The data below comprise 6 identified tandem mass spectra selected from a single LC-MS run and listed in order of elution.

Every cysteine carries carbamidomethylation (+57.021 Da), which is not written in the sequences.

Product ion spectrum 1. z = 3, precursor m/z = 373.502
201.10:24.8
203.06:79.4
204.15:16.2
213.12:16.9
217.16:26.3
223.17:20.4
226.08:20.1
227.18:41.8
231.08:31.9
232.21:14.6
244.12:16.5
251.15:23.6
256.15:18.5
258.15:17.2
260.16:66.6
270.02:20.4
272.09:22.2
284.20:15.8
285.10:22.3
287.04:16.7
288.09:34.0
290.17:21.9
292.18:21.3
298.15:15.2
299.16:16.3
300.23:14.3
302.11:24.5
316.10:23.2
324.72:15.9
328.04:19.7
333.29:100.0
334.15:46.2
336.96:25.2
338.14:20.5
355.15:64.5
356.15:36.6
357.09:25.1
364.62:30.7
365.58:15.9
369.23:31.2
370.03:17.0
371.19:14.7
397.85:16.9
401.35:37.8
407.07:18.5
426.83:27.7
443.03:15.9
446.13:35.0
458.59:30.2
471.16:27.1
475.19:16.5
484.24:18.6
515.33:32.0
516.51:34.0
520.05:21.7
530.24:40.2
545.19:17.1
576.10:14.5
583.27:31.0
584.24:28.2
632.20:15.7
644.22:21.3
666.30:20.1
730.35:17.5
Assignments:
  203.06 b2+
  292.18 y4++
  333.29 y2+
  401.35 y6++
  446.13 y3+
  458.59 y7++
  516.51 y8++
  583.27 y4+
  730.35 y5+
Best hit: SDDAM(+15.99)HIWK (confidence 0.99)
Calculated mass: 1117.4862 Da

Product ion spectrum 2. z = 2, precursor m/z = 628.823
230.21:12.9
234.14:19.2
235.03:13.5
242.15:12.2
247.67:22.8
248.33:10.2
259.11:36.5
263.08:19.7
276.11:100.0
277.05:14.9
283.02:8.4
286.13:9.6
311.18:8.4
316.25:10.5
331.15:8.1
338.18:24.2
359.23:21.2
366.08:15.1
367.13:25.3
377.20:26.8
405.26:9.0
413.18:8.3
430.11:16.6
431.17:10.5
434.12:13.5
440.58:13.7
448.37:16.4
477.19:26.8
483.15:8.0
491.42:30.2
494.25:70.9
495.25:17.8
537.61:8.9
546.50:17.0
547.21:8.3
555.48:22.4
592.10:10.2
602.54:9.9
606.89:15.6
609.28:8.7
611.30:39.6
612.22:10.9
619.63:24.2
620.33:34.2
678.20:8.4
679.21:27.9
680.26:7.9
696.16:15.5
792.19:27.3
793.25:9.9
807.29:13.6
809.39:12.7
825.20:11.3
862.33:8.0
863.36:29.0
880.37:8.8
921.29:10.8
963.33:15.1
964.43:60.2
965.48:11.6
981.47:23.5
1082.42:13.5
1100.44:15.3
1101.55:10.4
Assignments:
  259.11 b2-NH3+
  276.11 b2+
  331.15 y2+
  359.23 b3-H2O+
  377.20 b3+
  405.26 y6++
  430.11 b4-H2O+
  477.19 y3-NH3+
  491.42 y8++
  494.25 y3+
  495.25 y3+ isotope
  555.48 y9++
  609.28 y4+
  809.39 y6+
  880.37 y7+
  964.43 y8-NH3+
  965.48 y8-NH3+ isotope
  981.47 y8+
  1082.42 b9+
Best hit: FQTALSDYRR (confidence 0.99)
Calculated mass: 1255.6309 Da

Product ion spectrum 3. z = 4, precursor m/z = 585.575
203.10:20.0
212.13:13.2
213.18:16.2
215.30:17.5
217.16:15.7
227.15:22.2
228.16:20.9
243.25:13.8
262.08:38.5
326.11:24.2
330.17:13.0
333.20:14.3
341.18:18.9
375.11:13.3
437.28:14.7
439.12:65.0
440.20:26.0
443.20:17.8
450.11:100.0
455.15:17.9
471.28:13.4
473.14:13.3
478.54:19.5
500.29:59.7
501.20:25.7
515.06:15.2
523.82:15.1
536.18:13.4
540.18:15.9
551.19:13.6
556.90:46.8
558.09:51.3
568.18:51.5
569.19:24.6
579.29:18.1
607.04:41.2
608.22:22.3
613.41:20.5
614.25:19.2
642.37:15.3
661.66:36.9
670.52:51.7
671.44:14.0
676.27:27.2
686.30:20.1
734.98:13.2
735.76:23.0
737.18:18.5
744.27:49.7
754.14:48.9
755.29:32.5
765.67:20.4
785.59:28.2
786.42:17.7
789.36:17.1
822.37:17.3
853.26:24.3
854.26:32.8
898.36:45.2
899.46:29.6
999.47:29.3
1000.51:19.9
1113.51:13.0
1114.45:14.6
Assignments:
  333.20 y3+
  439.12 b4+
  440.20 b4+ isotope
  500.29 y9++
  536.18 b5+
  540.18 y5-H2O+
  556.90 y10++
  558.09 y5+
  607.04 b6+
  613.41 y11++
  670.52 y12++ or b12++
  686.30 y6+
  744.27 y13++
  754.14 b7+
  853.26 b8+
  898.36 y8+
  899.46 y8+ isotope
  999.47 y9+
  1000.51 y9+ isotope
  1113.51 y20++
  1114.45 b10+
Best hit: IPNNPAFVFNIITPDKPKGEK (confidence 0.99)
Calculated mass: 2338.2685 Da

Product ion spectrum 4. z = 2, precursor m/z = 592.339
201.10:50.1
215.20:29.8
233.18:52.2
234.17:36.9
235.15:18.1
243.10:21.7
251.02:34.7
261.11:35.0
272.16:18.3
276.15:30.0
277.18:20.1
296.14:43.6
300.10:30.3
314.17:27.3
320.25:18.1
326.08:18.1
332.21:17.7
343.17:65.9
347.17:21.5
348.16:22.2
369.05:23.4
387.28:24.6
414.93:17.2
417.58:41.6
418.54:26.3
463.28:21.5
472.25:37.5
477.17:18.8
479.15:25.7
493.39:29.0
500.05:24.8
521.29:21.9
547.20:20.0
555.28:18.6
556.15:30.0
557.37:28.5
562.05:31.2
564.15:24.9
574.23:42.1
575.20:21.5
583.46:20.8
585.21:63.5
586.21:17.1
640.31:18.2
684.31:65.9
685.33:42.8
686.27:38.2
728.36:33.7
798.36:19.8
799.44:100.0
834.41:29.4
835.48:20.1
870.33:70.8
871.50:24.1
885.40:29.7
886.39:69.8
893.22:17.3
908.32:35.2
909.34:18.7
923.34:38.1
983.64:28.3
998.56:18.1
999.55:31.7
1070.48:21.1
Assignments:
  201.10 b2+
  296.14 b3-H2O+
  314.17 b3+
  343.17 y3+
  472.25 y4+
  583.46 parent-H2O++
  585.21 y5+
  586.21 y5+ isotope
  684.31 y6+
  799.44 y7+
  870.33 y8+
  871.50 y8+ isotope
  983.64 y9+
  1070.48 y10+
Best hit: LSLADVLEPAR (confidence 0.99)
Calculated mass: 1182.6608 Da

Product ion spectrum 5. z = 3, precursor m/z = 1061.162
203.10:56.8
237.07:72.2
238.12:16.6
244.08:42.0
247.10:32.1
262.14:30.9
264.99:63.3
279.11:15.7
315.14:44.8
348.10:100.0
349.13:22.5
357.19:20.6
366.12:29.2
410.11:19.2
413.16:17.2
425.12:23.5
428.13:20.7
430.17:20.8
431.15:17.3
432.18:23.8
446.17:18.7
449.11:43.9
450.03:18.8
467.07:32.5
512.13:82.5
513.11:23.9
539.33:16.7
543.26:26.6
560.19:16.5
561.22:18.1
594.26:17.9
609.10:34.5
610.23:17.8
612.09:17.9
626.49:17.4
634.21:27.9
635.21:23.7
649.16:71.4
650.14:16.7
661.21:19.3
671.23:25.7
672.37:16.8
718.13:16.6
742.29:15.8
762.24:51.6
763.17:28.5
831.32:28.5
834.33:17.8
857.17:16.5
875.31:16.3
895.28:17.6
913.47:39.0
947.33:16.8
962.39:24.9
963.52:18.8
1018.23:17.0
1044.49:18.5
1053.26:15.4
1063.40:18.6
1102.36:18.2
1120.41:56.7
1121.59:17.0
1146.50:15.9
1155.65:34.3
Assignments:
  203.10 b2+
  244.08 y2-H2O+
  262.14 y2+
  348.10 b3-H2O+
  366.12 b3+
  425.12 y3+
  449.11 b4-H2O+
  467.07 b4+
  512.13 y4+
  513.11 y4+ isotope
  594.26 y16+++ or b10++
  612.09 b5-H2O+
  649.16 y5+
  650.14 y5+ isotope
  661.21 y12++
  762.24 y6+
  763.17 y6+ isotope
  834.33 y15++
  875.31 y7+
  962.39 y8+
  963.52 y8+ isotope
  1063.40 y9+
  1120.41 y10+
  1121.59 y10+ isotope
Best hit: TTYTYDQADQLTNMTLSNGTSILHSYDK (confidence 0.99)
Calculated mass: 3180.4557 Da

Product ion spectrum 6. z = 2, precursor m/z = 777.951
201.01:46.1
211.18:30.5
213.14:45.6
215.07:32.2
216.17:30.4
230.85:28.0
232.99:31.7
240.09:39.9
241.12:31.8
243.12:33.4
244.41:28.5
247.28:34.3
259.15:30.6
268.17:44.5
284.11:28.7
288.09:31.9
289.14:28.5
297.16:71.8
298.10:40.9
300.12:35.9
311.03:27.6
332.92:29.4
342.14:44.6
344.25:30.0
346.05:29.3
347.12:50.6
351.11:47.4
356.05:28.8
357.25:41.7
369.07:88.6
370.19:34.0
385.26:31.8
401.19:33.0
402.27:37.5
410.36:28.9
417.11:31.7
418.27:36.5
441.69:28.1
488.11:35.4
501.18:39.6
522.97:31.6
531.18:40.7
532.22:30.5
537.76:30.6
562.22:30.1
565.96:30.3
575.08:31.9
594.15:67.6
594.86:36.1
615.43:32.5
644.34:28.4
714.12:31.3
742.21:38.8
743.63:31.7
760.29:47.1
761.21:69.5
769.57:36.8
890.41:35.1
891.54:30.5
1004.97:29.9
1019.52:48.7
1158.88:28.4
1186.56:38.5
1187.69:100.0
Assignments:
  240.09 a3+
  268.17 b3+
  347.12 y3+
  351.11 b4-H2O+
  369.07 b4+
  418.27 y4+
  531.18 y5+
  644.34 y12++
  890.41 y8+
  1186.56 y11+
Best hit: (-17.03)-QGVTPAQLFVLASLK (confidence 0.99)
Calculated mass: 1553.8817 Da

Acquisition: The sample material stems from Bacillus subtilis subsp. subtilis NCIB 3610 = ATCC 6051 = DSM 10. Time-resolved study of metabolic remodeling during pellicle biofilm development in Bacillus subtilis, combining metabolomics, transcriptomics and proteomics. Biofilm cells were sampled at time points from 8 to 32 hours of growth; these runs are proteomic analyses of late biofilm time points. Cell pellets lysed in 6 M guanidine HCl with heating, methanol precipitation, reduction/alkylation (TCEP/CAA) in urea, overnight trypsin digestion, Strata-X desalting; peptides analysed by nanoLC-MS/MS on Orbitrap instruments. Sample conditions: strain: NCIB 3610; material: pellicle biofilm cells; time: 32 h. Enzymatic digestion was performed using trypsin. MS/MS fragmentation: HCD. The fragment scans are low resolution (about ±0.5 m/z).